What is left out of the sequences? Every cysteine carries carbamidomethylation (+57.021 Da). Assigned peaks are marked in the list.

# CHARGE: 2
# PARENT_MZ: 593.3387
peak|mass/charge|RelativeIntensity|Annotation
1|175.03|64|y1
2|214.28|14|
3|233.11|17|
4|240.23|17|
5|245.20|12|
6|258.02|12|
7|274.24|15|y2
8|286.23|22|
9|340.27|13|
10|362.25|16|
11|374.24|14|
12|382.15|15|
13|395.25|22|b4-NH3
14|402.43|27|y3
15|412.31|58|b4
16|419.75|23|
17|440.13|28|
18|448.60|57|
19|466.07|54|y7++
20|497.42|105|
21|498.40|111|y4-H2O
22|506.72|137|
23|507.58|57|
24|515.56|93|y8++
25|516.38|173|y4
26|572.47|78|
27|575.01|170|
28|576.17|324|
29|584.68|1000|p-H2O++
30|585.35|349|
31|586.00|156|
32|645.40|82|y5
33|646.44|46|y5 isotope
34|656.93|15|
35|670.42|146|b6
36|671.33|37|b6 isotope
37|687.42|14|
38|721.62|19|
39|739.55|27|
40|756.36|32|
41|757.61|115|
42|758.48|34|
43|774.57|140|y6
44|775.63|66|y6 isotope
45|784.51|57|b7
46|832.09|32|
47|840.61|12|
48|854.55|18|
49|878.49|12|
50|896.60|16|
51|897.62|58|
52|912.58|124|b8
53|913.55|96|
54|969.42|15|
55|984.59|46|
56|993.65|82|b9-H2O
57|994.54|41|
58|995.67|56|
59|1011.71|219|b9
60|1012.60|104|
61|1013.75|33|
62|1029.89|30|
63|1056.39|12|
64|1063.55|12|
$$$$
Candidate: GVVREENKVR, probability 99%
Mods: none; Calculated monoisotopic mass: 1184.6626 Da; Matched intensity: 51%; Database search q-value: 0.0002; Protein: Mitotic interactor and substrate of PLK1 (MISP, Q8IVT2); Residues: 253-262; Organism: Homo sapiens; Neutral mass: 1184.663 Da; Order not fixed by the main ion series: G1-V2

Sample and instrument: Source organism: Homo sapiens. The sample: strain: MCF-7; material: cells; extract: immunoprecipitate, in-gel trypsin digest. Digested with trypsin. Fragment masses are of low resolution, good to about 0.5 m/z.